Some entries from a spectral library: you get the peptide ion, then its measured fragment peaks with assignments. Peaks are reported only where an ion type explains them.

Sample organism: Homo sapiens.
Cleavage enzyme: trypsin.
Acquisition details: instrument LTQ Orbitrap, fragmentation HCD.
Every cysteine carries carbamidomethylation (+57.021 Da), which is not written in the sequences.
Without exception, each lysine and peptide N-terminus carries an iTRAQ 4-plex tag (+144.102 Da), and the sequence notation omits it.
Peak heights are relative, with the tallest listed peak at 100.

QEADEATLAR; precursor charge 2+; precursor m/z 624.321
112.0867	10.4 "imm R-17";
145.1089	36.5 "intact tag";
158.0925	11.5 "y(1)-17";
175.1189	13.8 "y(1)";
229.1290	4.9 "y(2)-17";
245.0763	4.1 "DE internal";
245.1722	10.3 "a(1)";
246.1555	3.0 "y(2)";
273.1678	24.9 "b(1)";
316.1136	3.3 "EAD internal";
342.2125	3.5 "y(3)-17";
359.2400	6.8 "y(3)";
374.2159	9.4 "a(2)";
385.1837	4.7 "b(2)-17";
402.2101	25.8 "b(2)";
443.2605	3.5 "y(4)-17";
456.2205	5.4 "b(3)-17";
460.2874	13.9 "y(4)";
473.2466	22.8 "b(3)";
513.3137	2.8 "y(5)-18";
531.3240	54.9 "y(5)";
571.2477	10.9 "b(4)-17";
588.2740	68.2 "b(4)";
615.3146	14.5 "precursor-18^2";
615.8080	69.9 "precursor-17^2";
642.3553	10.4 "y(6)-18";
660.3668	100.0 "y(6)";
700.2891	3.7 "b(5)-17";
717.3165	21.3 "b(5)";
758.3668	2.9 "y(7)-17";
775.3942	18.9 "y(7)";
788.3506	11.0 "b(6)";
846.4336	22.6 "y(8)";
871.3887	8.4 "b(7)-18";
889.3989	4.2 "b(7)";
957.4609	3.1 "y(9)-18";
975.4728	18.2 "y(9)"
Confidence: 99%

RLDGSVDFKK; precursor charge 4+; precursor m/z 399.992
120.0809	5.2 "imm F";
145.1093	12.0 "intact tag";
151.1089	18.4 "b(1)^2";
265.1645	22.2 "b(3)^2";
282.2098	4.4 "y(2)^2";
291.2151	45.3 "y(1)";
293.6753	2.1 "b(4)^2";
337.1913	2.8 "b(5)^2";
355.7441	100.0 "y(3)^2";
395.7393	2.3 "precursor-17^4";
397.2683	3.3 "b(2)-17";
413.2577	19.5 "y(4)^2";
420.2730	5.3 "FK internal";
444.2393	13.8 "b(7)^2";
462.7929	5.7 "y(5)^2";
506.3084	2.7 "y(6)^2";
512.2955	6.8 "b(3)-17";
529.3221	9.1 "b(3)";
534.8189	11.3 "y(7)^2";
535.3214	11.4 "y(7)^2 M+1";
563.4129	4.2 "y(2)";
569.3170	2.6 "b(4)-17";
586.3438	4.0 "b(4)";
645.3812	4.7 "a(5)";
655.3657	13.5 "b(5)-18";
673.3761	5.3 "b(5)";
710.4803	2.7 "y(3)";
887.4714	2.3 "b(7)"
Confidence: 99%